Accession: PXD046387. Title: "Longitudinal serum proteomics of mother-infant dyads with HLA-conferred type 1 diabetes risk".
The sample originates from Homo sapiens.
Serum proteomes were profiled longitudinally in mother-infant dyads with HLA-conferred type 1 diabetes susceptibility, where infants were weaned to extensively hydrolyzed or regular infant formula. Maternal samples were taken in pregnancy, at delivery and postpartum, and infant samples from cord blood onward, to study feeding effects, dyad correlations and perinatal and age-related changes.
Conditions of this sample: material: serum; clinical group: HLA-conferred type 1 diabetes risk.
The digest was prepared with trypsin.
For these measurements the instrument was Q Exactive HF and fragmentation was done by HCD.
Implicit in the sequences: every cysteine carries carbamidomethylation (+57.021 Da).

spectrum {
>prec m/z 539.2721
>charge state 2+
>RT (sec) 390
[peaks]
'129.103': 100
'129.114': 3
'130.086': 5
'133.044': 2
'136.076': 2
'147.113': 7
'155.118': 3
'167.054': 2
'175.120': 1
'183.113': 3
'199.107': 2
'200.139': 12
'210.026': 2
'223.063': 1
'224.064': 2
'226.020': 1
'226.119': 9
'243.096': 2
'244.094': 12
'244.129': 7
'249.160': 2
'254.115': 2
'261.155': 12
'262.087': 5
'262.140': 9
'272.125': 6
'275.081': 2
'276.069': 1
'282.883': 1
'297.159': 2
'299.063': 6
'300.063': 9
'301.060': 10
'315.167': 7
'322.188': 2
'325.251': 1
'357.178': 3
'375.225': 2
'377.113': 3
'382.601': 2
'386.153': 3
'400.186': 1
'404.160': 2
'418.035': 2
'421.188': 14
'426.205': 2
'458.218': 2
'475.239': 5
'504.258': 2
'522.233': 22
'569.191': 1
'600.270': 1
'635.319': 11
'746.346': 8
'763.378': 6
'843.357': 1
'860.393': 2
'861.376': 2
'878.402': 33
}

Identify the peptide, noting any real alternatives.
AKDQLTCNK
Conf.: very strong, 99%
Competing matches: -

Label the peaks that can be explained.
y1-H2O 129.103 | y1-NH3 130.086 | imm C(cam) 133.044 | y1 147.113 | b2-NH3 183.113 | b2 200.139 | internal-DQ 244.094 | y2-NH3 244.129 | y2 261.155 | internal-TC 262.087 | internal-CN 275.081 | b3-H2O 297.159 | b3 315.167 | internal-DQL 357.178 | y3-NH3 404.160 | y3 421.188 | b4-NH3 426.205 | y4 522.233 | y5 635.319 | y6-NH3 746.346 | y6 763.378 | y7-H2O 860.393 | y7-NH3 861.376 | y7 878.402

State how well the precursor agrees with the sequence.
The theoretical value, m/z 539.2715, yields a relative error of +1.1 ppm.

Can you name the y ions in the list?
y1, y2, y3, y4, y5, y6 and y7.

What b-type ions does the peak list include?
b2 and b3.

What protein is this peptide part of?
Complement C3 (C3, P01024), residues 1352 to 1360.